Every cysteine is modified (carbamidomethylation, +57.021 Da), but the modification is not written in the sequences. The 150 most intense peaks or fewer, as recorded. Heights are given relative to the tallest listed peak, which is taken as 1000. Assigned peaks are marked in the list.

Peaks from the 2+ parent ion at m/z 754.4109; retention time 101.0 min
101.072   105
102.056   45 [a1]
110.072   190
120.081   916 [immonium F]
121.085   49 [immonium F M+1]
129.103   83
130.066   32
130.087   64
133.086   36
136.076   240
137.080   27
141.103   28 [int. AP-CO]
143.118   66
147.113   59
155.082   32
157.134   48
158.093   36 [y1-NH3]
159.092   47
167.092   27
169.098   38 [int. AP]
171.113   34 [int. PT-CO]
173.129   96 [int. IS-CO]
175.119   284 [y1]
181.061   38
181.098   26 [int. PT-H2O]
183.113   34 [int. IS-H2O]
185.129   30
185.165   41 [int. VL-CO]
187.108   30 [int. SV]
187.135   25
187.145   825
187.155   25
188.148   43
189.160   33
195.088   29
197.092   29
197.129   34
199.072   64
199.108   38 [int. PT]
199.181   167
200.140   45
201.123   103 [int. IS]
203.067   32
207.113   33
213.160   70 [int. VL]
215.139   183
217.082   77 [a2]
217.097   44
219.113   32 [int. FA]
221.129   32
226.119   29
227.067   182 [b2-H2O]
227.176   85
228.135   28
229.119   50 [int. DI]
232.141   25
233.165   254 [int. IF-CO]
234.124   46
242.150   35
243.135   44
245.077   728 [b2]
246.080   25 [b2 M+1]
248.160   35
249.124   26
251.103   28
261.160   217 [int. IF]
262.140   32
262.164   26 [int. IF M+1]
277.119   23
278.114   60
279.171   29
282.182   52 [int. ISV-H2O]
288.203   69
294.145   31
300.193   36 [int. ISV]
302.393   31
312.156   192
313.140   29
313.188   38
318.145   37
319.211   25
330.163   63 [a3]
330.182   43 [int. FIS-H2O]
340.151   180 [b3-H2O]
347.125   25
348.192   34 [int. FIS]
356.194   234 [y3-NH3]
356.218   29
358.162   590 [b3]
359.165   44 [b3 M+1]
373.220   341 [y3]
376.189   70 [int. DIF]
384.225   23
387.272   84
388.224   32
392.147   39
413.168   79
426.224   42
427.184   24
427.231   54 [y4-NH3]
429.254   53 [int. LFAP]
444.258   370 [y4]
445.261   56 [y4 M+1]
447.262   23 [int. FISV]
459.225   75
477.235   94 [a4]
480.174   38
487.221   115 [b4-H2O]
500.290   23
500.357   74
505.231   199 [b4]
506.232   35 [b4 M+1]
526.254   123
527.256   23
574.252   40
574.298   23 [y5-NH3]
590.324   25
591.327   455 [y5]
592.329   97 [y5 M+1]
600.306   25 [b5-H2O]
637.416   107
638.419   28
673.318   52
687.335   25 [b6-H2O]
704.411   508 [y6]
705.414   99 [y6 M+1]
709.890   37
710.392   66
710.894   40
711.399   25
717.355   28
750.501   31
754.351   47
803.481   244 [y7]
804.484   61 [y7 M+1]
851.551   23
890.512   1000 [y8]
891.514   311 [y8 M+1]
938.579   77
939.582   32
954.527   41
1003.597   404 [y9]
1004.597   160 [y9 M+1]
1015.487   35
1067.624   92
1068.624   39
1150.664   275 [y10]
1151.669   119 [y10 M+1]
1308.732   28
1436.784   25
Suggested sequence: EDIFISVLFAPTR
Conf.: secure
Formula: C71H110N16O20; Theoretical neutral mass: 1506.8082 Da; Precursor mass error: -0.7 ppm; Matched intensity: 65%; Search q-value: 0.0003; Source protein: Centrosomal protein of 192 kDa (CEP192, Q8TEP8); Protein positions: 1836-1848; Protein's organism: Homo sapiens; Measured neutral mass: 1506.807 Da; Order taken from the database: E1-D2, P11-T12

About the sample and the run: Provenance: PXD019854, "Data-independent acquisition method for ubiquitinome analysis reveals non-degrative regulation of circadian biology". Sample origin: Homo sapiens. Sample details: strain: U2OS; material: cells; treatment: MG132 (proteasome inhibitor); dose: 10 µM; time: 4 h; medium: DMEM with 10% fetal bovine serum; extract: diGly (K-ε-GG) antibody enrichment; fraction: pool P2. The peptides come from proteins digested with trypsin. Precursors were fragmented using HCD; instrument: Q Exactive.